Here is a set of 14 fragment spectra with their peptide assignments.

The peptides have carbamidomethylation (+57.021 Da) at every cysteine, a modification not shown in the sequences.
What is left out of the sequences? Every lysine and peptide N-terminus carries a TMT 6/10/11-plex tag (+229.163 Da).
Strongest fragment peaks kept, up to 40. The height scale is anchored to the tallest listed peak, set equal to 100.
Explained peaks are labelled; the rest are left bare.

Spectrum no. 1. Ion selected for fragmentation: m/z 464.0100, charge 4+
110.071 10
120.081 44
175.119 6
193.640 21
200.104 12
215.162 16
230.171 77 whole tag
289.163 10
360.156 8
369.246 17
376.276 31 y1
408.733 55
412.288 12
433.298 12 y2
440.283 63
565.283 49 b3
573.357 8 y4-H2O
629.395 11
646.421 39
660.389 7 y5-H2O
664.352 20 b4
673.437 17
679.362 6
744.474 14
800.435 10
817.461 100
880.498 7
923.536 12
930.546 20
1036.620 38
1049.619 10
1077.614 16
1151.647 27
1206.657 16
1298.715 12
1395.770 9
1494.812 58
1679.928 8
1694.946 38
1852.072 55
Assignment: GYDVIAQAQSGTGK 0.90
Error: +0.7 ppm; Observed mass: 1852.011 Da; Stretches of unproven order: G1-D3, I5-T12

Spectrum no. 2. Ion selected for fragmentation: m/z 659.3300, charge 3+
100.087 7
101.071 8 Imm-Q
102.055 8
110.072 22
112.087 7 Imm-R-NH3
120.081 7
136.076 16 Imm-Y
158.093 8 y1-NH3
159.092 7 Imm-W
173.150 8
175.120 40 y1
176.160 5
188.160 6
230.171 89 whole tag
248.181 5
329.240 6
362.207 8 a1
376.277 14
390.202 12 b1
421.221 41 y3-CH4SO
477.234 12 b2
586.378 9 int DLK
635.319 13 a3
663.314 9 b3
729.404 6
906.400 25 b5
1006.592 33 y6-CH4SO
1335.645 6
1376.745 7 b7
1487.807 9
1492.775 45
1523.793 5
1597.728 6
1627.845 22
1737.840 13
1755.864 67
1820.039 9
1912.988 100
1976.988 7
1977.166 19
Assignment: CSWQDLKDYM[Oxidation]R 0.99
Error: -0.8 ppm; Taxon: Homo sapiens; Observed mass: 1974.968 Da; Stretches of unproven order: Q4-D5, L6-K7, D8-M10

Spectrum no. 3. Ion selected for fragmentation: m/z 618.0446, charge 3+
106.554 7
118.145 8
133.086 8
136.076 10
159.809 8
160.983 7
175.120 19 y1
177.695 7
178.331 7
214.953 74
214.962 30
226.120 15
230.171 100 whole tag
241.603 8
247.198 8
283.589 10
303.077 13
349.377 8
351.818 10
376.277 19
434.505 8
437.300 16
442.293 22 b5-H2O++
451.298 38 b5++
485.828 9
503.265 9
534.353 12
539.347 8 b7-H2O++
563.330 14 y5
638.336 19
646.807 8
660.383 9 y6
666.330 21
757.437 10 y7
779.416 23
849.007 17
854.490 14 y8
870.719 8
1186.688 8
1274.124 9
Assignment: LGGKSPPPPPPPPR 0.90
Error: -0.9 ppm; Taxon: Homo sapiens; Observed mass: 1851.112 Da; Stretches of unproven order: L1-S5

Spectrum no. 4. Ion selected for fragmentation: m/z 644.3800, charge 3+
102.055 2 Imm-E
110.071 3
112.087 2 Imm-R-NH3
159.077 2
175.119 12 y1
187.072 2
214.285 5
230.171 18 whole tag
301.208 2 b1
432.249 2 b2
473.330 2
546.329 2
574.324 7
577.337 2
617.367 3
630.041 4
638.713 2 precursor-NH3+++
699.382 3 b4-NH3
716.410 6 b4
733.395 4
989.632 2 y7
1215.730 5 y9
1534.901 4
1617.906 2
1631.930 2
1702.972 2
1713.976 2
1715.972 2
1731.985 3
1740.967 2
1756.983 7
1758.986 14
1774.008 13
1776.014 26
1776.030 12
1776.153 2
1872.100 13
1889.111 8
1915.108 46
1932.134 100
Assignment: AMQRPETAATLKR 0.90
Error: -0.3 ppm; Taxon: Homo sapiens; Observed mass: 1930.118 Da; Stretches of unproven order: Q3-R4, P5-E6, T7-K12

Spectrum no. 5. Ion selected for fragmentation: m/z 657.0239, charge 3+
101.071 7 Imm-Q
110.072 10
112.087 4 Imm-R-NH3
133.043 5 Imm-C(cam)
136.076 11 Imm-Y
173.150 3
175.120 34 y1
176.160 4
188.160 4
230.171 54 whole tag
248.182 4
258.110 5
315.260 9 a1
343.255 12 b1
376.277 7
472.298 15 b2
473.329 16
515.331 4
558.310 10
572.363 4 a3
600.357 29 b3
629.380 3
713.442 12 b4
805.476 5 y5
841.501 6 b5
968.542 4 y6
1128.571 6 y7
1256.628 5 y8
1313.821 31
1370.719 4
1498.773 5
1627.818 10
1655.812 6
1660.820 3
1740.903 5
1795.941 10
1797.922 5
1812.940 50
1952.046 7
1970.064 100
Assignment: IEQIQCYSAKDR 0.99
Error: -0.3 ppm; Taxon: Homo sapiens; Observed mass: 1968.050 Da; Stretches of unproven order: S8-D11

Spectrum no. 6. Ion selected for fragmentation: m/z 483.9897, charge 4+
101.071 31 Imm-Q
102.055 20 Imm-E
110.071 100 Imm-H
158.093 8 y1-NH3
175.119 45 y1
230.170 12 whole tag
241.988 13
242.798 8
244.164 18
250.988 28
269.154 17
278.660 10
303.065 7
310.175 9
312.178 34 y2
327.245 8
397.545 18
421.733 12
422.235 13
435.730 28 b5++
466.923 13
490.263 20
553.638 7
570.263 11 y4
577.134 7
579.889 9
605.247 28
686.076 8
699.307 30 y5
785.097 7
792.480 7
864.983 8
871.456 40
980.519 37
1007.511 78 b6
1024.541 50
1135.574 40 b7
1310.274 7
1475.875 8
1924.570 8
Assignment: REPEEHQVEEEHR 0.99
Error: +0.4 ppm; Taxon: Homo sapiens; Observed mass: 1931.930 Da; Stretches of unproven order: R1-E5

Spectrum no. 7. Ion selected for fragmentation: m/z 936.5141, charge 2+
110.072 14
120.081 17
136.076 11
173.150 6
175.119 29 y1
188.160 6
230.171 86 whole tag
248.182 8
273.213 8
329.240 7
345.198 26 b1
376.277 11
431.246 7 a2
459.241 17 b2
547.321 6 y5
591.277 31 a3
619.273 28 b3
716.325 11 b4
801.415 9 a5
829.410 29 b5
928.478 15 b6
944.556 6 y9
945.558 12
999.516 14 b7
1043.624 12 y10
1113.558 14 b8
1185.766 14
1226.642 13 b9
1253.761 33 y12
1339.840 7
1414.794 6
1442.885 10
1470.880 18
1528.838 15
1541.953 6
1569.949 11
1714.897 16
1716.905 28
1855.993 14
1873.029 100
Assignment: DNCPLVANLVTASLR 0.99
Error: -0.1 ppm; Taxon: Homo sapiens; Observed mass: 1871.014 Da; Stretches of unproven order: T11-L14

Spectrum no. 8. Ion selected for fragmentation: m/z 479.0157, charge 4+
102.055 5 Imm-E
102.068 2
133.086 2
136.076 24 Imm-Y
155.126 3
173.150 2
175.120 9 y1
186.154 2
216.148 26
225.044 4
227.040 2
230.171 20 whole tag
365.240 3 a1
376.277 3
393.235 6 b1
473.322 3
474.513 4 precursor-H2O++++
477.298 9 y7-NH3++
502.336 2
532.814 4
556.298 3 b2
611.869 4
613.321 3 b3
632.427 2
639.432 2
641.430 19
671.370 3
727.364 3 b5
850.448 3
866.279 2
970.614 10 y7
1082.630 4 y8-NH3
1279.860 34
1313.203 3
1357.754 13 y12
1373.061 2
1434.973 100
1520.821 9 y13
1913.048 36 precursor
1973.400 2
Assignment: YYGGGSEGGRAPKR 0.90
Error: +0.8 ppm; Taxon: Homo sapiens; Observed mass: 1912.034 Da; Stretches of unproven order: S6-E7, G8-K13

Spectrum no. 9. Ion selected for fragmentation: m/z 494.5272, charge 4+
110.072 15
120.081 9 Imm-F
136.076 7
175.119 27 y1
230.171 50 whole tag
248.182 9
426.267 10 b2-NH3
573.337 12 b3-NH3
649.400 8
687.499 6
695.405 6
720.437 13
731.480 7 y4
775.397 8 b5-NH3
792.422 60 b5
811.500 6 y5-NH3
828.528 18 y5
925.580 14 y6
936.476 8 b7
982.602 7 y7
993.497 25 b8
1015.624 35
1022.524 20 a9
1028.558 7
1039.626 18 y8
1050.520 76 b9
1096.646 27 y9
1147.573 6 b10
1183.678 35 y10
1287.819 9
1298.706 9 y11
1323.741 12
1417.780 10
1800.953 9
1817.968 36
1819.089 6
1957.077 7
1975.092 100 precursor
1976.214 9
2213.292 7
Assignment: RGFSDSGGGPPAKQR 0.99
Error: -0.2 ppm; Taxon: Homo sapiens; Observed mass: 1974.080 Da; Stretches of unproven order: R1-S4, A12-Q14

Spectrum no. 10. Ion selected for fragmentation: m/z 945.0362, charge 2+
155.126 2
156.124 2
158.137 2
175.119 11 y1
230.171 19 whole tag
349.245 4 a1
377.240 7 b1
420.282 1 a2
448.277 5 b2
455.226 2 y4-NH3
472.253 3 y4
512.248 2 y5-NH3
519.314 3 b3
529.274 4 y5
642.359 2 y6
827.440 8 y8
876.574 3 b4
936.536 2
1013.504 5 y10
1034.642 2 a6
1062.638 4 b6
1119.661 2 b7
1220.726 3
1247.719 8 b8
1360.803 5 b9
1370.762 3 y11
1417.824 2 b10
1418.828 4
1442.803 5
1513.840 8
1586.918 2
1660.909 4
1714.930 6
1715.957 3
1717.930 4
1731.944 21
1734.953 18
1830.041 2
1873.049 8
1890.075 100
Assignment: FAAKGEGQLGPAER 0.99
Error: +0.3 ppm; Taxon: Homo sapiens; Observed mass: 1888.058 Da; Stretches of unproven order: G5-E6, P11-E13

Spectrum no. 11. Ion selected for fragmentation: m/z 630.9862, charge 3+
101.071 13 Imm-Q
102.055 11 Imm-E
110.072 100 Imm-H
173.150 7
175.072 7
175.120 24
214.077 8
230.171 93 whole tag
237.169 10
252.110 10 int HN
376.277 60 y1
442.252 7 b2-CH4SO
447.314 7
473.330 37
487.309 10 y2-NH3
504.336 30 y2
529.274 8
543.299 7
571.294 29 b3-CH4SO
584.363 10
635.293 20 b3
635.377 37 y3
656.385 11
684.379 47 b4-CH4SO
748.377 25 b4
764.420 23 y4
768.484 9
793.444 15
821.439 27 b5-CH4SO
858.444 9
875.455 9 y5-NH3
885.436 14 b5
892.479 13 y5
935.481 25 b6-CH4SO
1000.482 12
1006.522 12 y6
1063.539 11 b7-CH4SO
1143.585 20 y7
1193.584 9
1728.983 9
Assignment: M[Oxidation]EELHNQEMQK 0.99
Error: -0.7 ppm; Taxon: Homo sapiens; Observed mass: 1889.937 Da; Stretches of unproven order: M1-E3

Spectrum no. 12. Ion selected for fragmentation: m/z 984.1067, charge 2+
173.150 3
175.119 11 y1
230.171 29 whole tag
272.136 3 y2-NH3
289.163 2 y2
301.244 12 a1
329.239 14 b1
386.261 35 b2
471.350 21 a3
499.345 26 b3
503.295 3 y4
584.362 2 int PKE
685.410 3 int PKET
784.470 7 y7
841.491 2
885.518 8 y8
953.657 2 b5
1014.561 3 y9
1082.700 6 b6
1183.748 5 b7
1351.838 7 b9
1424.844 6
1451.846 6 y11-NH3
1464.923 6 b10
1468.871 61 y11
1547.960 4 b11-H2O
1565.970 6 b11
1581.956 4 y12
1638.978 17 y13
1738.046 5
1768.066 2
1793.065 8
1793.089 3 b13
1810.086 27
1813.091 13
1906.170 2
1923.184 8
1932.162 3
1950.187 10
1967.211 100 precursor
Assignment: VGIPKETPALTINR 0.99
Error: +0.4 ppm; Taxon: Homo sapiens; Observed mass: 1966.199 Da; Stretches of unproven order: P4-K5, P8-A9

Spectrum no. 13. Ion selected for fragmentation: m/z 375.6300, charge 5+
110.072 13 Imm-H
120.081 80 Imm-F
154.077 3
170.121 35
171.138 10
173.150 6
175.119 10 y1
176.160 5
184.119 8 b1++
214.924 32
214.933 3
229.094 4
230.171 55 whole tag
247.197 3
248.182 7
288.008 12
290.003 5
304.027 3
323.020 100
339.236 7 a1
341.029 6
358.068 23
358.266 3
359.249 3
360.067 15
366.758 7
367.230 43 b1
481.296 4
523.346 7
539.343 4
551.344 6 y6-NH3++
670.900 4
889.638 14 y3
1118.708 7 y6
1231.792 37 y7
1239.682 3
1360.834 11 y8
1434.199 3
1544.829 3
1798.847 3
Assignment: HFELGGDKKR 0.99
Error: -0.3 ppm; Observed mass: 1873.114 Da; Stretches of unproven order: G5-D7

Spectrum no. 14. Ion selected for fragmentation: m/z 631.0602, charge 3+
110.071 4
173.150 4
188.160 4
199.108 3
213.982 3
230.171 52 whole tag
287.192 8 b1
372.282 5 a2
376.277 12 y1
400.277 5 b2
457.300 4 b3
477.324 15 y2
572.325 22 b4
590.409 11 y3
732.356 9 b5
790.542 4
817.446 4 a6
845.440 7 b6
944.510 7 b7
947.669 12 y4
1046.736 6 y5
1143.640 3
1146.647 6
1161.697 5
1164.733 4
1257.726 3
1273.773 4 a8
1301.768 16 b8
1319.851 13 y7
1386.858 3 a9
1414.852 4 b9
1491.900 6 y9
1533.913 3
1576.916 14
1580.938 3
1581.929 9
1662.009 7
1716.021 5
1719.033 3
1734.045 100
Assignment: GLGDCLVKITK 0.99
Error: +0.4 ppm; Taxon: Homo sapiens; Observed mass: 1890.159 Da; Stretches of unproven order: none

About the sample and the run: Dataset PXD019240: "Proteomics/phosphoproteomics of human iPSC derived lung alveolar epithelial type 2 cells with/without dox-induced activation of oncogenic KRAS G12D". Organism: Homo sapiens. Enzymatic digestion was performed using trypsin. Spectra from Q Exactive HF-X. Multiply charged fragments may be listed at their singly charged m/z, since the data were charge-deconvoluted.